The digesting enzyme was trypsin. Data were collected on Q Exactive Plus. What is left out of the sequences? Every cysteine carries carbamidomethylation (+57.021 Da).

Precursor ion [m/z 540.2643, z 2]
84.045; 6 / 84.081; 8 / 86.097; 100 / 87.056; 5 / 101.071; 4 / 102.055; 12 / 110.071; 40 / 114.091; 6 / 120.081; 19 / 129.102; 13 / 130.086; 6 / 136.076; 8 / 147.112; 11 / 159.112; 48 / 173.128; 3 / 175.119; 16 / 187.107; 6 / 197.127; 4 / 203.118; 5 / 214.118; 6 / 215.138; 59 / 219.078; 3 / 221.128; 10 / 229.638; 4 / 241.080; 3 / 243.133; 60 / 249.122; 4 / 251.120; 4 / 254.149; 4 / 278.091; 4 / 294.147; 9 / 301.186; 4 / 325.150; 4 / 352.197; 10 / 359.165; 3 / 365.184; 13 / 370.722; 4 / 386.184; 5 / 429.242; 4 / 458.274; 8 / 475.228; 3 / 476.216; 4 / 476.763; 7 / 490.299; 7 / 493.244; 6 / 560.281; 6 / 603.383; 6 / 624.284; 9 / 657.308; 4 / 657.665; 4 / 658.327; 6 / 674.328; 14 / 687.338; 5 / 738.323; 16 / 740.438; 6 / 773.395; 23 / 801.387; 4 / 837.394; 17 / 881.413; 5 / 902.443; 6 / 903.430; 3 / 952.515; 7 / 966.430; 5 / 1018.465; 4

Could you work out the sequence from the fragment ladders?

The precursor at m/z 540.2643, charge 2+, has a neutral mass of 1078.514 Da.

y ions read from the C-terminal end; the starting point is water plus a proton (19.018):
y1 147.112: +128.094 = K
y2 294.147: +147.035 = M(+15.99)
y3 365.184: +71.037 = A
y4 493.244: +128.060 = Q
y5 624.284: +131.040 = M
y6 738.323: +114.039 = N
y7 837.394: +99.071 = V
y8 966.430: +129.036 = E
The whole peptide (MH+) lies 113.09 above the last y ion, matching L/I

It matches LEVNMQAM[+15.9949]K, which is 1078.515 Da by calculation. The mass differences alone cannot distinguish L from I.

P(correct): 99%
Peak labels: y1 = 147.112, y2 = 294.147, y3 = 365.184, y4 = 493.244, y5 = 624.284, y6 = 738.323, y7 = 837.394, y8 = 966.430, b2 = 243.133, y1-H2O = 129.102, y1-NH3 = 130.086, y3-CH4SO = 301.186, y4-CH4SO = 429.242, y4-NH3 = 476.216, y5-CH4SO = 560.281, y6-CH4SO = 674.328, y7-CH4SO = 773.395, y8-CH4SO = 902.443, a2 = 215.138, int. VN = 214.118, int. AM[+15.9949] = 219.078, imm(E-H2O) = 84.045, imm(K-NH3) = 84.081, imm(L/I) = 86.097, imm(N) = 87.056, imm(Q) = 101.071, imm(E) = 102.055
Further peaks fit a co-eluting peptide: SVDSRPQPAEHPDHLTITR (4+), giving y1 = 175.119, b2 = 187.107, y4 = 490.299, y5 = 603.383, y6 = 740.438, y8 = 952.515